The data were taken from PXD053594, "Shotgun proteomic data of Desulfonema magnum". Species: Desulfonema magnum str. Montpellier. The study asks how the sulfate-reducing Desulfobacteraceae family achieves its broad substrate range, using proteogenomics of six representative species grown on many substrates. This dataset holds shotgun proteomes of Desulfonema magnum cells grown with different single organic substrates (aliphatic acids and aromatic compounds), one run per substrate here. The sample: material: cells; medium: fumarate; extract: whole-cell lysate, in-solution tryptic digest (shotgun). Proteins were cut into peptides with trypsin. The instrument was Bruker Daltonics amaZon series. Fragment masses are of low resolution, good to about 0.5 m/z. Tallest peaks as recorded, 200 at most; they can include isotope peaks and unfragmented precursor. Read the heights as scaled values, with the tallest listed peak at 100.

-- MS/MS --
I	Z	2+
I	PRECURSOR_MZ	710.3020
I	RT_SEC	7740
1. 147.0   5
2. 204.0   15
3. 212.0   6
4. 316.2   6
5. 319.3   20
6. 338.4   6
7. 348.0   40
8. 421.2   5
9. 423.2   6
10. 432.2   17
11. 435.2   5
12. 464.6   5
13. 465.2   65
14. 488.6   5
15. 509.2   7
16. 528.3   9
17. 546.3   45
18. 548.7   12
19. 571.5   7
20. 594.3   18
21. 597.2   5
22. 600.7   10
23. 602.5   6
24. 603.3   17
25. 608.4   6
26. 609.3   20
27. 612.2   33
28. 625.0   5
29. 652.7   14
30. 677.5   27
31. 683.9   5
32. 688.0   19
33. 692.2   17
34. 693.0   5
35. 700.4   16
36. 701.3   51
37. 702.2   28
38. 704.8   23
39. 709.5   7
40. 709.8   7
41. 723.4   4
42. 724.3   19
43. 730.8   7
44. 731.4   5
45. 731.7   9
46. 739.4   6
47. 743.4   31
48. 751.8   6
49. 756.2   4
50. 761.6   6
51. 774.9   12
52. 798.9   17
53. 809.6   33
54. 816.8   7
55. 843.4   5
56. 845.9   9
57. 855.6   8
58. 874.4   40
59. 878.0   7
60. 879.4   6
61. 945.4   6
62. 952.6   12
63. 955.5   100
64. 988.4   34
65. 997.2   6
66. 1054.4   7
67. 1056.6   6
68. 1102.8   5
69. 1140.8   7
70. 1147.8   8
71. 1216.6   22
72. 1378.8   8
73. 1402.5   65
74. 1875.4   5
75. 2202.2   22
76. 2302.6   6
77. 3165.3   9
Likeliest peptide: DSYVFMMNLDGK [very strong]
Molecular formula: C62H94N14O20S2
Monoisotopic mass: 1418.6210 Da
Error: -22.2 ppm
Intensity explained: 49%
Bond coverage: 11 of 11
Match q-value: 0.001
Source protein: Double Cache domain-containing protein (dnm_018720, A0A975GLK2)
Precursor neutral mass: 1418.589 Da
Residues whose order the peaks leave open: none
Peak assignments: 955.5 y8+, 465.2 b4+, 701.3 precursor-H2O++, 546.3 y5+, 874.4 b7+, 348.0 b3-H2O+, 988.4 b8+, 612.2 b5+, 743.4 b6+, 677.5 y6+, 1216.6 b10+, 609.3 y10++, 319.3 y3+, 594.3 b5-H2O+, 432.2 y4+, 652.7 y11++, 1054.4 y9+, 147.0 y1+